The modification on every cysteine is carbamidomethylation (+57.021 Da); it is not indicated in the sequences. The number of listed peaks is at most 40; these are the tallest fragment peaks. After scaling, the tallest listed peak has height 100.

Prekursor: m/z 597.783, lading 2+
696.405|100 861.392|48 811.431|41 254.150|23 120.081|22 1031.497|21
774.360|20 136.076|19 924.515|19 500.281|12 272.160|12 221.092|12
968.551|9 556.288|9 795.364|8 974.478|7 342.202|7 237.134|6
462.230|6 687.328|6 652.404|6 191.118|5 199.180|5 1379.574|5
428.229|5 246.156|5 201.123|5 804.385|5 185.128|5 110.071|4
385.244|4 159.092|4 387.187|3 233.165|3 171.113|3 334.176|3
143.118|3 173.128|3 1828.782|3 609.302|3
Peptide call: YGLSSMQGWR(+10)
Conf.: near certain, 99%
Cleavages seen: 8 of 9
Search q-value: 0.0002
Precursor neutral mass: 1193.551 Da
Order taken from the database: G8-W9
Peak identities: 136.076: immonium Y, 159.092: immonium W, 185.128: y1, 221.092: b2, 334.176: b3, 428.229: y3, 556.288: y4, 687.328: y5, 774.360: y6, 861.392: y7, 974.478: y8, 1031.497: y9

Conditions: Source organism: Homo sapiens. Conditions of this sample: strain: Jurkat T cells with heavy-labelled Raji B cells; material: PD-1-OST affinity-purified complexes from cell lysate; extract: Strep-Tactin affinity purification. Proteolytic enzyme: trypsin. MS used: Orbitrap Fusion Lumos. Fragments with a clear isotope pattern were recalculated as singly charged ions.